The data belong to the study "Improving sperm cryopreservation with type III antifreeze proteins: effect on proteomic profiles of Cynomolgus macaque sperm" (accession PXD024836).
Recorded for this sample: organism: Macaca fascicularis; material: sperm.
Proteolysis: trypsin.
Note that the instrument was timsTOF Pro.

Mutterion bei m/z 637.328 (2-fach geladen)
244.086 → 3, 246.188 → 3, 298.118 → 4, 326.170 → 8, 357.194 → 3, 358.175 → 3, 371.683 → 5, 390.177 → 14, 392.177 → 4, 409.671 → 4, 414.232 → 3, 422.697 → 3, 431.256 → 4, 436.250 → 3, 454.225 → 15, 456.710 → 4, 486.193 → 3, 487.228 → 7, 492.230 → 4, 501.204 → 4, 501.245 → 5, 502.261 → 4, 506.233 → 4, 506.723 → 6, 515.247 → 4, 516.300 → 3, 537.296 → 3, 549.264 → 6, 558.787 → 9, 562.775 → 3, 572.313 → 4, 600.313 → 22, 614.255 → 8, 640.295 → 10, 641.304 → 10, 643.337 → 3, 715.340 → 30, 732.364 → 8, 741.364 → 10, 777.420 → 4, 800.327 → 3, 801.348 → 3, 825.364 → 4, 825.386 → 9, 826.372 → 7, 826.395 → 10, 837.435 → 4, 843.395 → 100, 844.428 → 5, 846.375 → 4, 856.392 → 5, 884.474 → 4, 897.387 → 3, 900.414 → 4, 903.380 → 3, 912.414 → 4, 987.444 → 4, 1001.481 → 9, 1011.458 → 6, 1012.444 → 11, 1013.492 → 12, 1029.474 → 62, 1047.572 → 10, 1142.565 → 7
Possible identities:
#1 KTC[Carbamidomethyl]PIDQWIL: near certain, 99%
Modified residues: carbamidomethylation on C3
Calculated mass: 1272.6536 Da
Bonds covered: 7 of 9
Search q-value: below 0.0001
Observed mass: 1272.641 Da
Residues whose order the peaks leave open: K1-C3
Identified fragments:
mz,ion
431.256,y3
884.474,y7
390.177,b3
487.228,b4
600.313,b5
715.340,b6
358.175,b6++
843.395,b7
1029.474,b8
515.247,b8++
1142.565,b9
825.386,b7-H2O
826.372,b7-NH3
1011.458,b8-H2O
1012.444,b8-NH3
506.233,b8-H2O++
506.723,b8-NH3++
562.775,b9-H2O++
1001.481,a8
326.170,int PID
454.225,int PIDQ